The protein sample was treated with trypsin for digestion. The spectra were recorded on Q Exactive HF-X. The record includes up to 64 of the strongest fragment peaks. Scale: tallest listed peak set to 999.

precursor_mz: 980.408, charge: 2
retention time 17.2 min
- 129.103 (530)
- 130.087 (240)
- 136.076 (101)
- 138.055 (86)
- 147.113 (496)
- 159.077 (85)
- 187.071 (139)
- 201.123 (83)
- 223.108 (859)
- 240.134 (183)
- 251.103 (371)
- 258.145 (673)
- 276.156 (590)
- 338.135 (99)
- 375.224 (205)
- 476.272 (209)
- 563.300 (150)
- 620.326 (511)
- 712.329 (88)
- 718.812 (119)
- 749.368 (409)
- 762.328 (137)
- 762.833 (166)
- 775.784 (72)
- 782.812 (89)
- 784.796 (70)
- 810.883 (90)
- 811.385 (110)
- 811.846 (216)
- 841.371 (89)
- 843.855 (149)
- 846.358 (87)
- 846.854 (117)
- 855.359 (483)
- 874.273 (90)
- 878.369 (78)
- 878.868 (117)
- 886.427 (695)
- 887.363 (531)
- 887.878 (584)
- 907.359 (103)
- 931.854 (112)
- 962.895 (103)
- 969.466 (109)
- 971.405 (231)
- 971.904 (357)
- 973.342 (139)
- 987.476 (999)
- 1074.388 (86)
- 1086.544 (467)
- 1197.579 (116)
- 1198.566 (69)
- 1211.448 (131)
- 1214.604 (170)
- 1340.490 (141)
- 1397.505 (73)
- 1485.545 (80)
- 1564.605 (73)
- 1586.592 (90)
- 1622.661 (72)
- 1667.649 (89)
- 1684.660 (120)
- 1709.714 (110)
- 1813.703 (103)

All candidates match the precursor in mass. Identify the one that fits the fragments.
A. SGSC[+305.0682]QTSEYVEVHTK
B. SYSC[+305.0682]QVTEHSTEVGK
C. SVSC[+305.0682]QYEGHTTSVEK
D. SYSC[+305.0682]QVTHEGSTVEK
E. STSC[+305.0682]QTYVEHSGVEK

Choose D, SYSC[+305.0682]QVTHEGSTVEK. Match counts for b and y ions: 3 for A, 18 for B, 12 for C, 25 for D and 6 for E.

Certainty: high
What each peak is: 129.103: y1-18; 130.087: y1-17; 136.076: imm Y; 147.113: y1; 159.077: internal-EG-28; 187.071: internal-EG; 201.123: internal-VT; 223.108: a2; 251.103: b2; 258.145: y2-18; 276.156: y2; 338.135: b3; 375.224: y3; 476.272: y4; 563.300: y5; 620.326: y6; 749.368: y7; 811.846: y12^2+; 846.358: y13-18^2+; 846.854: y13-17^2+; 855.359: y13^2+; 874.273: b5; 886.427: y8; 907.359: b14^2+; 969.466: y9-18; 971.405: precursor-18^2+; 971.904: precursor-18^2+ 13C; 973.342: b6; 987.476: y9; 1074.388: b7; 1086.544: y10; 1197.579: y11-17; 1211.448: b8; 1214.604: y11; 1340.490: b9; 1397.505: b10; 1684.660: b13; 1709.714: y13; 1813.703: b14